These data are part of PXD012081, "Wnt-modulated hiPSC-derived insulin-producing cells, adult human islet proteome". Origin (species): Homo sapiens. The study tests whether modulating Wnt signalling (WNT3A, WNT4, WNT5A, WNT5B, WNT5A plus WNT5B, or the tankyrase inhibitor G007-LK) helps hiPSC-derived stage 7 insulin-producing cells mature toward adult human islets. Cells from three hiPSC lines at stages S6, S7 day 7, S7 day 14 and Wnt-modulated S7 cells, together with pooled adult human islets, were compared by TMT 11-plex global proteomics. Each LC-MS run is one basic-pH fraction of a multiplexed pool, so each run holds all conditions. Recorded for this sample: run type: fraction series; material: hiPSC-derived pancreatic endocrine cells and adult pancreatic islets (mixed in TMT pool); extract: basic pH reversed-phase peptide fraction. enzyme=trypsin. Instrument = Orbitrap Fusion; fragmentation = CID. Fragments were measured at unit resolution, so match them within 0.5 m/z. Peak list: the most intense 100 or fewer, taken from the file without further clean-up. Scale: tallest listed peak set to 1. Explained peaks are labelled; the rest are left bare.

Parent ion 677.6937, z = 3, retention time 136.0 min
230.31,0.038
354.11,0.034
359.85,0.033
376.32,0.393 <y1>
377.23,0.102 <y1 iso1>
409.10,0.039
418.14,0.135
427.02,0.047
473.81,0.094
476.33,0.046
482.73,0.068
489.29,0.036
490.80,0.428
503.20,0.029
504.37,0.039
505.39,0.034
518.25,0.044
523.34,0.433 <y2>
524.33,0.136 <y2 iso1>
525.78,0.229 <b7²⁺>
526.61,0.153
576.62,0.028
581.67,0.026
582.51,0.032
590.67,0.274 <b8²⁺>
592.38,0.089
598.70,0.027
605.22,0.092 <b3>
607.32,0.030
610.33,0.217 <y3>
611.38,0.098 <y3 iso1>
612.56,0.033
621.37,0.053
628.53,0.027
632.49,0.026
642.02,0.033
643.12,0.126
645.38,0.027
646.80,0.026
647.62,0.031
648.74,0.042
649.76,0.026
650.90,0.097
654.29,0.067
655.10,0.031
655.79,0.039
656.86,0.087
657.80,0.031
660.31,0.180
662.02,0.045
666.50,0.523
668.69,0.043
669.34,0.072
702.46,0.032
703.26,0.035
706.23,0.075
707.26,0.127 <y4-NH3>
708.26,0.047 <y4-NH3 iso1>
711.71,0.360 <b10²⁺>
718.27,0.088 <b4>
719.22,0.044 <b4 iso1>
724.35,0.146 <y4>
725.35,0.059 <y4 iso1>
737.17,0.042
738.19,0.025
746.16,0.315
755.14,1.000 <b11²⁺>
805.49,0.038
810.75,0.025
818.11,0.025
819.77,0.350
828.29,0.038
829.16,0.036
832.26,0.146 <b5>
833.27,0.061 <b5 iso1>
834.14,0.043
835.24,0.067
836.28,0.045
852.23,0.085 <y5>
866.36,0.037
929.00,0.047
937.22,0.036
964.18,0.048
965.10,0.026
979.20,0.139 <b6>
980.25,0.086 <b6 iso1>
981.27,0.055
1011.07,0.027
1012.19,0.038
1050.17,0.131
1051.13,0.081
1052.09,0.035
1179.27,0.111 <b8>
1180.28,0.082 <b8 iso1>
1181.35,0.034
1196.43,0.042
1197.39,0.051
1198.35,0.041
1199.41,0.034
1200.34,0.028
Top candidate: [+229.1629]-DM[+15.9949]ILNFAEQNSFK[+229.1629] (almost certain)
Modifications: a TMT 6/10/11-plex tag on the N-terminus, oxidation on M2 and a TMT 6/10/11-plex tag on K13
Theoretical neutral mass: 2030.0549 Da
Precursor error: +2.2 ppm
Share of listed intensity explained: 47%
Source protein: 6-phosphofructo-2-kinase/fructose-2,6-bisphosphatase 2 (PFKFB2, O60825)
Residues: 138-150
Order not shown by the fragments: D1-I3